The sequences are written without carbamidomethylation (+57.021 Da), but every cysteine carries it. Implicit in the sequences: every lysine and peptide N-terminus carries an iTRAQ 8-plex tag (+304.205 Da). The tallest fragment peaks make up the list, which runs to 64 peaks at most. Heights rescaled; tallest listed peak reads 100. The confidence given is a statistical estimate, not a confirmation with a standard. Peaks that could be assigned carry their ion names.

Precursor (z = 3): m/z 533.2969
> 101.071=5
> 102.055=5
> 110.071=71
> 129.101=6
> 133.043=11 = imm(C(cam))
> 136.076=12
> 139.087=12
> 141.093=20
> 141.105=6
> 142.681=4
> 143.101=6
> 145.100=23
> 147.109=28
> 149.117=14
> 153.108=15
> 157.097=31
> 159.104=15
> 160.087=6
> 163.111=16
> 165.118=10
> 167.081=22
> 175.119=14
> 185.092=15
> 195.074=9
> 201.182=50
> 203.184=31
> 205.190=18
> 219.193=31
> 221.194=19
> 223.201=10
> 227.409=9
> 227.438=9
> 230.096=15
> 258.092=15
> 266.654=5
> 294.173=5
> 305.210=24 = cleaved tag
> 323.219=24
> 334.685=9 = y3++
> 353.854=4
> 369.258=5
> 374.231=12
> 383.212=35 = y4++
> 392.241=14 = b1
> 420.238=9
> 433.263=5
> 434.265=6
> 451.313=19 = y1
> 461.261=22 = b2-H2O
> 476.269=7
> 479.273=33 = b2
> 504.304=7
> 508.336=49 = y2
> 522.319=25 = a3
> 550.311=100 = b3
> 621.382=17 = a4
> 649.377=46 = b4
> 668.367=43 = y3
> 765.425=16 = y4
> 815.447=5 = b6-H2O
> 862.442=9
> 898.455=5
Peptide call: SSAVPSPCGK (confidence 99%)
Calculated mass: 1596.8755 Da
Matched intensity: 41%
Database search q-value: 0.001
Protein match: Very long-chain specific acyl-CoA dehydrogenase, mitochondrial (ACADVL, A0A452G2D9)
Location: 230-239
Taxon: Capra hircus
Neutral mass: 1596.869 Da
Order not shown by the fragments: P5-S6

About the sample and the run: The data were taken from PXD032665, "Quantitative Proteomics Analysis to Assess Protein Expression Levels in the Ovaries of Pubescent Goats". Origin (species): Capra hircus. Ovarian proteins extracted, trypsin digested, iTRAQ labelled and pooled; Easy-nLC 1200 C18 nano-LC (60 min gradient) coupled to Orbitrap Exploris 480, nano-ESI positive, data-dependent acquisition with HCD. The enzyme used for digestion was trypsin.